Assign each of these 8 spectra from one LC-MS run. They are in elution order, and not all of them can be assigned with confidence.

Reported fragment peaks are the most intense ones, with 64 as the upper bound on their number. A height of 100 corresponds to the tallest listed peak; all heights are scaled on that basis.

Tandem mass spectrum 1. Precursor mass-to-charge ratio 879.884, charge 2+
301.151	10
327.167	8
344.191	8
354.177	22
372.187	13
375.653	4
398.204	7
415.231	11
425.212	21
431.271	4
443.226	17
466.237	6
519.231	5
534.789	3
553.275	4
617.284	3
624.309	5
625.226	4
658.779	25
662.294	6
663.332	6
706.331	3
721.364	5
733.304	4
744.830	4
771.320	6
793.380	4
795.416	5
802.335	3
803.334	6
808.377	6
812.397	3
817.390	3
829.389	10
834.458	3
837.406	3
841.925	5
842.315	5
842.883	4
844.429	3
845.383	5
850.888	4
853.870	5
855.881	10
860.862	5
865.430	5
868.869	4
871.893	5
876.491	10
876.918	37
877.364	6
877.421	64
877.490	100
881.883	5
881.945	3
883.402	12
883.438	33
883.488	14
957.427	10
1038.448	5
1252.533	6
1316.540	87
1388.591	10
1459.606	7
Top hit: SAAAAAPM[Oxidation]DTSTDSSGFR
Confidence: 0.90
Elemental formula: C70H111N21O30S
Monoisotopic mass: 1757.7526 Da
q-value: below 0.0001
Measured neutral mass: 1757.753 Da
Peaks accounted for: b4 301.151; a5 344.191; b5-H2O 354.177; b5 372.187; a6 415.231; b6-H2O 425.212; b6 443.226; y4 466.237; y5 553.275; y12 2+ 658.779; b9 802.335; y9 957.427; y12 1316.540

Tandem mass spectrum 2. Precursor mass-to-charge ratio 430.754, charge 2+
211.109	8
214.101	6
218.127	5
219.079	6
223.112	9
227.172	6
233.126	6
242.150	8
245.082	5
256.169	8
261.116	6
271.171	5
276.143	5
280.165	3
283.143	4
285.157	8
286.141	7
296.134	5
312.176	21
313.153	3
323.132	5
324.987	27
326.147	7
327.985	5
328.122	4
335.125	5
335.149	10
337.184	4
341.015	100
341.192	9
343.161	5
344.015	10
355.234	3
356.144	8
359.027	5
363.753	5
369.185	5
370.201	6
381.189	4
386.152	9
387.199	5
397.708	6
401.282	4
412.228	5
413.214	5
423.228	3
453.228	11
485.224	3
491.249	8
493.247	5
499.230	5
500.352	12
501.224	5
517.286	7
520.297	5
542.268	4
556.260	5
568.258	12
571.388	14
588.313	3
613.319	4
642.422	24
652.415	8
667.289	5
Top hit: AM[Oxidation]AAVLLR
Confidence: 0.90
Elemental formula: C37H69N11O10S
Monoisotopic mass: 859.4950 Da
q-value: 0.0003
Measured neutral mass: 859.493 Da
Peaks accounted for: b2 219.079; y2-NH3 271.171; y3 401.282; y4 500.352; y5 571.388; y6 642.422

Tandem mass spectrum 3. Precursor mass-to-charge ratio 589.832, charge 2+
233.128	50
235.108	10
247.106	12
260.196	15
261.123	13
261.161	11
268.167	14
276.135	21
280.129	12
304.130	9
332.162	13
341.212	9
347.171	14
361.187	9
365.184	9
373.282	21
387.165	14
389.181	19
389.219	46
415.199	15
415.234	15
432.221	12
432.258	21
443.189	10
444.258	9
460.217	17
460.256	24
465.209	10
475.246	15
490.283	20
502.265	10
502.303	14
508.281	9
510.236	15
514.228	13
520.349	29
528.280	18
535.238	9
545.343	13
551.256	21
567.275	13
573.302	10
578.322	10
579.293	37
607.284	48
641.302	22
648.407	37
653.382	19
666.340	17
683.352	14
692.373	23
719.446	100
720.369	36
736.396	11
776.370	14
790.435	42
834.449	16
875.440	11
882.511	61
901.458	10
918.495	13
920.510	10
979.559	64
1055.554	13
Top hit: QAPYAGAFLLK
Confidence: 0.99
Elemental formula: C57H87N13O14
Monoisotopic mass: 1177.6495 Da
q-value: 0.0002
Measured neutral mass: 1177.649 Da
Peaks accounted for: y2 260.196; internal GAF 276.135; b3-NH3 280.129; internal APY 332.162; internal AGAF 347.171; y3 373.282; internal PYAG 389.181; internal GAFL 389.219; a4 432.221; b4-NH3 443.189; b4 460.217; y9 2+ 490.283; b5-NH3 514.228; y4 520.349; internal PYAGAF 607.284; b7-H2O 641.302; y6 648.407; y7 719.446; y8 882.511; b9-H2O 901.458; y9 979.559

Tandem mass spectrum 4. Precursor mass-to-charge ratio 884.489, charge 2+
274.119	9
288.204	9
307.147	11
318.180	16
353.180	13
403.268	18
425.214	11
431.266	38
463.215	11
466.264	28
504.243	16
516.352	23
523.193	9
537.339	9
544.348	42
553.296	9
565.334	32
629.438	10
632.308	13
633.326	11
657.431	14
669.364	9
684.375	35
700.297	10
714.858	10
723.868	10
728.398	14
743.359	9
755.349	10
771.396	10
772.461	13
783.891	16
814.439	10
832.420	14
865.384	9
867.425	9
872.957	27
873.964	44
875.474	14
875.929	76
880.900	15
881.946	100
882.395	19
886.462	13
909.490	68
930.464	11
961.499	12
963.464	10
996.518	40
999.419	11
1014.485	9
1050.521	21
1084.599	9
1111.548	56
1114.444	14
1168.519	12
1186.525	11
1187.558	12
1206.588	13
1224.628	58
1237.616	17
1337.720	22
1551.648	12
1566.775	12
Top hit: LLGFIIDSPQPNQVAR
Confidence: 0.90
Elemental formula: C80H130N22O23
Monoisotopic mass: 1766.9679 Da
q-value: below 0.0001
Measured neutral mass: 1766.963 Da
Peaks accounted for: internal LGF 318.180; a4 403.268; b4 431.266; a5 516.352; b5 544.348; a6 629.438; b6 657.431; y12 2+ 669.364; y6 684.375; y14 2+ 771.396; b7 772.461; parent-H2O 2+ 875.474; y8 909.490; y9 996.518; b10 1084.599; y10 1111.548; y11 1224.628; y12 1337.720

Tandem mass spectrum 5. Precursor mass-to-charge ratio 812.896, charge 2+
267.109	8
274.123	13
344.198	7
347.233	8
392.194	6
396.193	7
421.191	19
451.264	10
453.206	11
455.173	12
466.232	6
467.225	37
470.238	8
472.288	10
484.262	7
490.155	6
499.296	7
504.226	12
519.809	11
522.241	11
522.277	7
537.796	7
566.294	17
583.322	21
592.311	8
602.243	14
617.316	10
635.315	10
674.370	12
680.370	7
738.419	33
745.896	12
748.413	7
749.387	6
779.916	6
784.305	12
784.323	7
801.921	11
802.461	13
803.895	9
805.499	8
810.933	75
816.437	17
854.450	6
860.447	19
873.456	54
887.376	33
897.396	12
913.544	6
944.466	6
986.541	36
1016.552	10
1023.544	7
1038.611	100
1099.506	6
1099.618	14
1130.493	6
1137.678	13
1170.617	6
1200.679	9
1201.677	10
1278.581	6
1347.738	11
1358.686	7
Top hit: HEGMFGIDPFFISK
Confidence: 0.90
Elemental formula: C77H109N17O20S
Monoisotopic mass: 1623.7755 Da
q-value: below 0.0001
Measured neutral mass: 1623.777 Da
Peaks accounted for: b2 267.109; y3 347.233; b4 455.173; b5 602.243; y6 738.419; parent-H2O 2+ 803.895; b8 887.376; y9 1023.544; y10 1170.617; b11 1278.581; y12 1358.686

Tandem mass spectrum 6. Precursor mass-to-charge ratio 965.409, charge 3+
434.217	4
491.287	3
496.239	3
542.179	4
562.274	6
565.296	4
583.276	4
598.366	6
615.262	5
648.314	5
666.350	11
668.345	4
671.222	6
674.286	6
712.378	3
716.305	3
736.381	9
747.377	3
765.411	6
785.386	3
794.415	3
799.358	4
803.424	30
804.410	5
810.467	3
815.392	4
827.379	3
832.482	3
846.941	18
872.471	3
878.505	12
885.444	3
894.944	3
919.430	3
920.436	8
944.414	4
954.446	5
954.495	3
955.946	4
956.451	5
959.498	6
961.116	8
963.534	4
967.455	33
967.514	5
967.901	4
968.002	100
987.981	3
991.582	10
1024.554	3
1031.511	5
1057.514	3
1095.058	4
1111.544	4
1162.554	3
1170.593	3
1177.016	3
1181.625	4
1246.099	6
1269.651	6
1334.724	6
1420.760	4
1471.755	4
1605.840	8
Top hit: [Gln->pyro-Glu]-QNDSNEDDQQQFTAEELDEIQQMR
Confidence: 0.90
Elemental formula: C116H176N34O51S
Monoisotopic mass: 2893.1944 Da
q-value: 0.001
Measured neutral mass: 2893.205 Da
Peaks accounted for: y3 434.217; b5 542.179; y4 562.274; b6 671.222; y6 804.410; y7 919.430; y19 2+ 1177.016

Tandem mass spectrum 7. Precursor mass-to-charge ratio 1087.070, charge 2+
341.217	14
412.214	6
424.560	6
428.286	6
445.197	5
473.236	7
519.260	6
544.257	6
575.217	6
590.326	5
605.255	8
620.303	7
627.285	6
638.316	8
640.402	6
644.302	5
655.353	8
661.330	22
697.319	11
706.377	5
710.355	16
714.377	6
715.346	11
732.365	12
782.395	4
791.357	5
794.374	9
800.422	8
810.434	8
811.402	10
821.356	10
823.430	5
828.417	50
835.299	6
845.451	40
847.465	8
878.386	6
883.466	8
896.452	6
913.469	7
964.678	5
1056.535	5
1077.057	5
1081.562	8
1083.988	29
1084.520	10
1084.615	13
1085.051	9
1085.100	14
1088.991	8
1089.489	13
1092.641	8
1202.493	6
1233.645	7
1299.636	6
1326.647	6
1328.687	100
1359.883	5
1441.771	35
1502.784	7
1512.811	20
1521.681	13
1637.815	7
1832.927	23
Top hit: NTFANLALPLFSM[Oxidation]AEPVPPK
Confidence: 0.60
Measured neutral mass: 2172.125 Da
Peaks accounted for: y3 341.217; b6-NH3 644.302; b6 661.330; b7-NH3 715.346; b7 732.365; b8-NH3 828.417; b8 845.451; y12 1328.687; y13 1441.771; y14 1512.811; b17 1832.927

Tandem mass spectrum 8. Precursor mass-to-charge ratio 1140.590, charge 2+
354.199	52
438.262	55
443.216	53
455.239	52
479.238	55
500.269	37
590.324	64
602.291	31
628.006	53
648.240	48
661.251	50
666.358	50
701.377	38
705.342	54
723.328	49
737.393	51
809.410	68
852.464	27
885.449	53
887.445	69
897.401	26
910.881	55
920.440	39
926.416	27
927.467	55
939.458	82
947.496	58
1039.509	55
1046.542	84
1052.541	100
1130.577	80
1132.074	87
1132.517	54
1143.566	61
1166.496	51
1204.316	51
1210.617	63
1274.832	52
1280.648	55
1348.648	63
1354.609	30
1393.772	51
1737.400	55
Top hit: TTLGQVAESIEVLMTSTSASVR
Confidence: 0.60
Measured neutral mass: 2279.165 Da
Peaks accounted for: b9 887.445; y9 939.458; y10 1052.541; parent-NH3 2+ 1132.074; b12-H2O 1210.617; y12 1280.648

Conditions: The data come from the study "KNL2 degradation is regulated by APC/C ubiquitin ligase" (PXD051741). The analysed material came from Arabidopsis thaliana. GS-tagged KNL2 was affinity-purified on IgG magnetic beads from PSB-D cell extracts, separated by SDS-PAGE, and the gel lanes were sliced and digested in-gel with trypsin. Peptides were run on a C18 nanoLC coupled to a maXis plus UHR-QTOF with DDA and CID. The sample: extract: IgG bead affinity purification, in-gel tryptic digest. Digestion: trypsin. The measurements were made on maXis.